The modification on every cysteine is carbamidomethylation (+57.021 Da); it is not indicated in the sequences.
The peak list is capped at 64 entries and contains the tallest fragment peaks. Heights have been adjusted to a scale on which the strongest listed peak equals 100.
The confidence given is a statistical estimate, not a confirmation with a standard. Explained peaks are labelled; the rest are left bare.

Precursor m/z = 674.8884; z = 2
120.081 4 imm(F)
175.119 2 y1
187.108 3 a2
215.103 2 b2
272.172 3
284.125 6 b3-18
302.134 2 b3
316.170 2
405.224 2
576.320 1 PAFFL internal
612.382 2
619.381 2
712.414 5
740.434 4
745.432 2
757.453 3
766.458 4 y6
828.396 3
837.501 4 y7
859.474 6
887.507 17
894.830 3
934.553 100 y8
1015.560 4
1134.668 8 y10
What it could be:
1. DVSIPAFFLALR [99%]
Modifications: none | Elemental formula: C65H101N15O16 | Calculated mass: 1347.7551 Da | Precursor error: +5.3 ppm | Explained intensity: 71%
Probably mixed in: HPVAPPLFFQFQNLIPR, 3+, precursor 674.38. Ions: y2 272.172, b4 405.224, y5 612.382, b7 712.414, y7 887.507

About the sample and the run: Species in the dataset: Homo sapiens and Toxoplasma gondii RH. Experimental condition: strain: RH AP2XII-1 mAID / AP2XI-2 mAID; material: infected human foreskin fibroblast cells; genotype: AP2XII-1 and AP2XI-2 conditional double knockdown (auxin-inducible degron); treatment: indole-3-acetic acid (AP2 depletion); time: 48 h; medium: DMEM with 10% fetal bovine serum. Proteolytic enzyme: trypsin. The mass spectrometer used for acquisition was Q Exactive HF.